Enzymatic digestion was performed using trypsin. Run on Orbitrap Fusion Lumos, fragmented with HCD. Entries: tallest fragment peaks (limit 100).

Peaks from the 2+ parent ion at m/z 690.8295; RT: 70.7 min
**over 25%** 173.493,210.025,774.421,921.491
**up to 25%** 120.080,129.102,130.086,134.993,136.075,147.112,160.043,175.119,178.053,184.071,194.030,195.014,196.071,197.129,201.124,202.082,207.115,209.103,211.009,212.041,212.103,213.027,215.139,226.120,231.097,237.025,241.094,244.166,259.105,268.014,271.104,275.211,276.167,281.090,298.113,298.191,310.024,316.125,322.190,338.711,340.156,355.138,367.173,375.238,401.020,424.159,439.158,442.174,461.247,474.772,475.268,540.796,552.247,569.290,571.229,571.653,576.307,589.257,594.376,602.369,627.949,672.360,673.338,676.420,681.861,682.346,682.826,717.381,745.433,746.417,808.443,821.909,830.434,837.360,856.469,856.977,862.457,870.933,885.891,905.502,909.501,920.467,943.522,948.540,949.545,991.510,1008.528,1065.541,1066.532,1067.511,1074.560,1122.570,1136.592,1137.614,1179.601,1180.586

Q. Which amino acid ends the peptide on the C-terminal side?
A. Arginine (R)

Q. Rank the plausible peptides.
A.
1. GGSGGGSFGDNLVTR, 0.99

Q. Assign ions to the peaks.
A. y1 = 175.119, y2 = 276.167, y3 = 375.238, y5 = 602.369, y6 = 717.381, y7 = 774.421, y8 = 921.491, y8(2+) = 461.247, y9 = 1008.528, y10 = 1065.541, y11 = 1122.570, y12 = 1179.601, b3 = 202.082, b4 = 259.105, b5 = 316.125, y9-NH3 = 991.510, b3-H2O = 184.071, b4-H2O = 241.094, b5-H2O = 298.113, b6-H2O = 355.138, b7-H2O = 442.174, Imm-F = 120.080

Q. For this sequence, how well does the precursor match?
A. Theoretical m/z = 690.8288, thus error = +1.1 ppm.

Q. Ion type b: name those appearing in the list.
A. b3, b4 and b5.

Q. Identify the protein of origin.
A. Prelamin-A/C (Lmna, P48678), residues 631 to 645 (not unique: other genes encoding it, 1).